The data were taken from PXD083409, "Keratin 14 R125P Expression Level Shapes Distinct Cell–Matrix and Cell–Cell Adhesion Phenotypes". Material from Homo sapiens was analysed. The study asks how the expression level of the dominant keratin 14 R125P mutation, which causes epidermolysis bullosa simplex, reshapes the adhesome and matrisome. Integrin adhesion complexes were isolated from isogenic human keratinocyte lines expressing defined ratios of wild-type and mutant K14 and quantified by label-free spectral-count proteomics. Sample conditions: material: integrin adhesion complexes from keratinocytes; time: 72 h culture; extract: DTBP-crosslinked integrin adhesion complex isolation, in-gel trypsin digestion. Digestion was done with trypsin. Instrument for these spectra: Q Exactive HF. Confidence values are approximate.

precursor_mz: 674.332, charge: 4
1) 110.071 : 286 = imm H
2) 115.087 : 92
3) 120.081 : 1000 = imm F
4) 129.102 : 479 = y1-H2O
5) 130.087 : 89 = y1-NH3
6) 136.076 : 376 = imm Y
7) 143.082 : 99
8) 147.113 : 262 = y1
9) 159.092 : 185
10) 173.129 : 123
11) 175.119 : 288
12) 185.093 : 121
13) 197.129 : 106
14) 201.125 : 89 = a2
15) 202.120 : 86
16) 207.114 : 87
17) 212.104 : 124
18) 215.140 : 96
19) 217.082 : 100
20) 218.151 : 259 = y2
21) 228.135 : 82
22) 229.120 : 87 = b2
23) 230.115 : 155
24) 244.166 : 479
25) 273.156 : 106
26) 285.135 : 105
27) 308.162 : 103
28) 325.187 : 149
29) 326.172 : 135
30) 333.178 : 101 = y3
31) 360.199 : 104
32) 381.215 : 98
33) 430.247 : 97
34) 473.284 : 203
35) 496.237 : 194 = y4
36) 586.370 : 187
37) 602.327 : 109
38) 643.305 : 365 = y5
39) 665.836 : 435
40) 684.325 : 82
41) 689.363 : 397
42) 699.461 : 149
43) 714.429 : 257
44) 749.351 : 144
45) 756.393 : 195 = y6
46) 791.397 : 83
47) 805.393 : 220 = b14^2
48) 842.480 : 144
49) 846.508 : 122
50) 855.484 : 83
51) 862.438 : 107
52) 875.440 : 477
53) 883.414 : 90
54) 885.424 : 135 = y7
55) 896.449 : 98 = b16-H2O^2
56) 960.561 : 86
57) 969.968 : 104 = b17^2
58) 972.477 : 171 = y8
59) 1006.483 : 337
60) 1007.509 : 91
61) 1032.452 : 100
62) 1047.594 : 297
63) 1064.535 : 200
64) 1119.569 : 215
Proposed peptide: IN(deam)GKDSIEKEHVEEISELFYDAK [70%]
Precursor neutral mass: 2693.299 Da